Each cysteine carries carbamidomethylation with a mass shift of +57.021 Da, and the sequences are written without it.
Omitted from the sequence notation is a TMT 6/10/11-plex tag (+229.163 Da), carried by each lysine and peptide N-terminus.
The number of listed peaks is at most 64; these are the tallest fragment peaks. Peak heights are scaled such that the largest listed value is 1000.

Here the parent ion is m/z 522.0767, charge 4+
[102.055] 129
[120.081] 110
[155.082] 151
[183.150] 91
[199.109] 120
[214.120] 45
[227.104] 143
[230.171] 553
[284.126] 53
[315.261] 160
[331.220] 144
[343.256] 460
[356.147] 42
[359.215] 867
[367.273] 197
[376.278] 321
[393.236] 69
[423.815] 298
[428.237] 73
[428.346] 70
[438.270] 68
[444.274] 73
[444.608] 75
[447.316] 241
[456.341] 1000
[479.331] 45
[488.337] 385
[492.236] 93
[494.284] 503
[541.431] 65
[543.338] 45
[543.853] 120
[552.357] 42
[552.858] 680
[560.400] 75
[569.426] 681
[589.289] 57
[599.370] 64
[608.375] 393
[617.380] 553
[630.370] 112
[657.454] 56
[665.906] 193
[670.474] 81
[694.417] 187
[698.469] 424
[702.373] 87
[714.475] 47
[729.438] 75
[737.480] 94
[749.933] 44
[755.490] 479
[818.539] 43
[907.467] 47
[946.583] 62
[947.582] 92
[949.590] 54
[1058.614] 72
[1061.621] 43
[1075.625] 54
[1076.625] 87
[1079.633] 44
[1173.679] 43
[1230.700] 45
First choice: ILLEGPEEELKK (99%)
Mods: only the fixed ones
Formula: C87[13C]12H168N17[15N]3O27
From protein: Malonyl CoA-acyl carrier protein transacylase (Dhaf_3818, B8FRS4)
Location: 46-57
Organism: Desulfitobacterium hafniense
Neutral mass: 2084.278 Da
Assigned peaks:
mz,ion
376.278,y1
367.273,y2^2
423.815,y3^2
488.337,y4^2
552.858,y5^2
617.380,y6^2
665.906,y7^2
444.274,y7^3
694.417,y8^2
343.256,b1
456.341,b2
569.426,b3
698.469,b4
755.490,b5
479.331,y4-18^2
543.853,y5-18^2
608.375,y6-18^2
749.933,y9-18^2
737.480,b5-18
315.261,a1
428.346,a2
541.431,a3
670.474,a4
155.082,GP internal
199.109,PE-28 internal
227.104,PE internal
284.126,EGP internal
356.147,PEE internal
729.438,EELK internal
102.055,immonium E
230.171,whole tag
444.608,y7^3 iso1

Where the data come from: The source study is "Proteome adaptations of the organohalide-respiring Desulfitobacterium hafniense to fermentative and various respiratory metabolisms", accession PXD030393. The sample comes from Desulfitobacterium hafniense DCB-2. Protease: trypsin. Note that the data were acquired on Orbitrap Fusion Lumos with HCD fragmentation.